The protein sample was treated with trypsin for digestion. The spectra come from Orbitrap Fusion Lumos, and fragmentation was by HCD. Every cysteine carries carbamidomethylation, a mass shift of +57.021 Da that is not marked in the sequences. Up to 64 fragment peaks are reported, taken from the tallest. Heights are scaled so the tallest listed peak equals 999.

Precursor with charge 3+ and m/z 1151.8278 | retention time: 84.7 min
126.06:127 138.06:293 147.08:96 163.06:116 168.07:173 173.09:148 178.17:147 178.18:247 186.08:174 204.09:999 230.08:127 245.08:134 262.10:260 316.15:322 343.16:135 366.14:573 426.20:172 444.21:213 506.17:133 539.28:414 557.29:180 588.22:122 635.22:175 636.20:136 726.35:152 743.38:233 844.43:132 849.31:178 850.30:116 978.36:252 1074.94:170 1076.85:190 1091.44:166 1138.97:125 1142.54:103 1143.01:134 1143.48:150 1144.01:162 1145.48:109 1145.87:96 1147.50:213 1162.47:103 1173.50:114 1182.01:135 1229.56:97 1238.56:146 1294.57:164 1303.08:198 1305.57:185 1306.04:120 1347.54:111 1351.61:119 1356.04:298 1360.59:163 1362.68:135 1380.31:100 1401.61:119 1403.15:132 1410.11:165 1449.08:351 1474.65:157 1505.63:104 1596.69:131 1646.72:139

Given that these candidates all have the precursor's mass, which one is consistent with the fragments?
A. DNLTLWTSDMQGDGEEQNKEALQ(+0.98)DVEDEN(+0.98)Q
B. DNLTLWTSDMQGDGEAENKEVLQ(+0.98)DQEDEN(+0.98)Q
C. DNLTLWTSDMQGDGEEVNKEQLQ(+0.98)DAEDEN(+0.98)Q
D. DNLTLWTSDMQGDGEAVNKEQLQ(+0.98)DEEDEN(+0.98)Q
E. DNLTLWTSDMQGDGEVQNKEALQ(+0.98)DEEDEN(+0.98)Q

Answer A: DNLTLWTSDMQGDGEEQNKEALQ(+0.98)DVEDEN(+0.98)Q. Matching b and y ions: 26 for A, 19 for B, 19 for C, 19 for D and 19 for E.

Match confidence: 95%
Fragment annotation: b5-H2O (539.28) | y25++ (1449.08) | y24++ (1356.04) | y2 (262.10) | y8 (978.36) | b6 (743.38) | b4 (444.21) | b23++ (1303.08) | b5 (557.29) | y7 (849.31) | y5 (635.22) | b4-H2O (426.20) | y19++ (1074.94) | y9 (1091.44) | b25++ (1410.11) | b23-NH3++ (1294.57) | b24++ (1360.59) | b26++ (1474.65) | b6-NH3 (726.35) | b22++ (1238.56) | b3 (343.16) | b21++ (1182.01) | y2-NH3 (245.08) | y4 (506.17) | b7 (844.43) | b28++ (1596.69) | b2 (230.08) | y20++ (1138.97) | y12-H2O (1401.61) | b21-NH3++ (1173.50) | y24-NH3++ (1347.54) | y26++ (1505.63) | y10 (1162.47) | y1 (147.08)